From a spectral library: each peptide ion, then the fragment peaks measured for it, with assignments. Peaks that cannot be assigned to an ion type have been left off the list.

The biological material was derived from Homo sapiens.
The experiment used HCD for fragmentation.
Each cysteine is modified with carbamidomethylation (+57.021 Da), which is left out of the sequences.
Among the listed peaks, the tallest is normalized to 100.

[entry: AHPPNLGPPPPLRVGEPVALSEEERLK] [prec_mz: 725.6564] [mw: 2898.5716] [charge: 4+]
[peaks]
102.056=10 = imm E;
110.072=12 = imm H;
129.103=13 = y1-H2O;
130.087=6 = y1-NH3;
147.113=20 = y1;
169.134=4 = internal-PV-CO;
173.129=18 = internal-LS-CO;
181.110=12 = a2;
197.130=4 = internal-PV;
201.125=6 = internal-LS;
209.104=51 = b2;
259.094=3 = internal-EE;
260.198=3 = y2;
392.710=4 = b8++;
445.734=7 = y7++;
479.263=10 = internal-PPNLG;
502.278=6 = y8++;
545.343=7 = y4;
673.630=66 = y25++++;
673.879=100 = y25++++ iso1;
687.359=11 = b7;
738.424=4 = y20+++;
757.427=6 = y21+++;
803.424=9 = y6;
815.444=17 = b16++;
855.452=7 = b17-NH3++;
865.479=9 = y24+++;
890.461=34 = y7;
897.837=61 = y25+++;
949.021=12 = b19++;
1003.533=8 = y8;
1010.069=3 = y18++;
1058.594=8 = y19++;
1074.571=9 = y9;
1135.631=6 = y21++
//
Conf.: 99%

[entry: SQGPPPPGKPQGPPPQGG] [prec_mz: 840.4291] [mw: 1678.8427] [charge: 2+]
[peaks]
101.071=5 = imm Q;
127.087=37 = internal-GP-CO;
155.082=44 = internal-GP;
167.118=4 = internal-PP-CO;
195.113=15 = internal-PP;
216.098=14 = b2;
226.119=15 = internal-PQ;
252.134=19 = internal-GPP;
273.120=19 = b3;
283.176=4 = internal-PGK;
349.186=6 = internal-GPPP;
353.145=7 = b4-NH3;
358.172=13 = y4;
380.229=6 = internal-PPGK;
446.237=4 = internal-PPPPG;
455.225=43 = y5;
467.225=17 = b5;
477.283=5 = internal-PPPGK;
552.279=34 = y6;
607.321=39 = y13++;
609.299=20 = y7;
655.847=52 = y14++;
704.372=65 = y15++;
732.883=15 = y16++;
834.409=33 = y9;
846.438=5 = b9;
962.508=6 = y10;
1019.523=7 = y11;
1116.578=43 = y12;
1128.571=18 = b12;
1213.631=99 = y13;
1310.688=100 = y14;
1407.737=5 = y15
//
Conf.: 99%

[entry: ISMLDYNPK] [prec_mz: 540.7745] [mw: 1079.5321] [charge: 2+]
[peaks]
129.102=100 = y1-H2O;
130.087=11 = y1-NH3;
136.076=25 = imm Y;
147.113=18 = y1;
173.129=41 = a2;
183.113=9 = b2-H2O;
201.123=42 = b2;
244.166=63 = y2;
314.150=10 = b3-H2O;
358.209=15 = y3;
521.273=22 = y4;
636.299=52 = y5;
749.386=72 = y6;
880.424=24 = y7;
967.458=90 = y8
//
Conf.: 99%